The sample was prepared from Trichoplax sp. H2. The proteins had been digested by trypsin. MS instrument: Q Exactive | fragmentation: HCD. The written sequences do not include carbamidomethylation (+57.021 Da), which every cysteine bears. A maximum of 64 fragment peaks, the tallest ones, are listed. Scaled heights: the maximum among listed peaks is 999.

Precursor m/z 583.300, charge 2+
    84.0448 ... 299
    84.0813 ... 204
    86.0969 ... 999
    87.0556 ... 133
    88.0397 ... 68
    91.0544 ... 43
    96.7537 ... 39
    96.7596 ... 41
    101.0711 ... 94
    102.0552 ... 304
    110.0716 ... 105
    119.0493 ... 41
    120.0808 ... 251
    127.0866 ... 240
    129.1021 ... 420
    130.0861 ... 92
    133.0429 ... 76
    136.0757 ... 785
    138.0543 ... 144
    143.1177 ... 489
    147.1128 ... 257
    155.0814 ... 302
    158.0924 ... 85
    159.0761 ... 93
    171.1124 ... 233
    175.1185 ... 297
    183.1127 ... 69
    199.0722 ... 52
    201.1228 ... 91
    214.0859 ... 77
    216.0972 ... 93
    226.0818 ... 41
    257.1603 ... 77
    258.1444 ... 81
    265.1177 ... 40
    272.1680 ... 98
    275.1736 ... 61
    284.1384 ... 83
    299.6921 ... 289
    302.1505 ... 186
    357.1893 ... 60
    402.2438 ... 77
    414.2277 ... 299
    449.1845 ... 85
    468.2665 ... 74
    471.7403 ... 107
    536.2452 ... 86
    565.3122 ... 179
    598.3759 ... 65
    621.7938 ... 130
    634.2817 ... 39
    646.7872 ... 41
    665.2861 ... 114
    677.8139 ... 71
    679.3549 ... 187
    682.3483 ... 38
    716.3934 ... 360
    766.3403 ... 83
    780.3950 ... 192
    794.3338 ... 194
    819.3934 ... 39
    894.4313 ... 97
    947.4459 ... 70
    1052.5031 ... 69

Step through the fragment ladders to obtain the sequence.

The neutral mass of the precursor (m/z 583.300, 2+) is 1164.585 Da.

y series, C-terminal end first, starting from the mass of water plus a proton (19.018):
y1 175.1185: +156.1007 = R
y3 402.2438: +227.1253 = a gap (could be A + R, or L/I + N, or Q + V, in either order)
y4 565.3122: +163.0684 = Y
y5 679.3549: +114.0427 = N
y6 780.3950: +101.0401 = T
y7 894.4313: +114.0363 = N
y9 1052.5031: +158.0718 = a gap (could be A + S, or G + T, in either order)
Interval from the last y ion to the full peptide (MH+): 113.09 = L/I

These steps get as far as L{158.0718}NTNY{227.1253}R, leaving the gaps open. Any L could be I.

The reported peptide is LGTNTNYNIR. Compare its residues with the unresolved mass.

Gap 158.0718 -> GT (158.069)
Gap 227.1253 -> NI (227.127)
Calculated mass 1164.589 Da; observed 1164.585 Da.

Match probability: 99%
Assignments: y1 (175.1185), y3 (402.2438), y4 (565.3122), y5 (679.3549), y6 (780.3950), y7 (894.4313), y9 (1052.5031), b2 (171.1124), y1-NH3 (158.0924), a2 (143.1177), imm. L/I (86.0969), imm. N (87.0556), imm. Y (136.0757)
Probably co-isolated: RYTDEEYENADDGGDIGRPR (4+), giving b4 (536.2452), y5 (598.3759), b5 (665.2861), b6 (794.3338)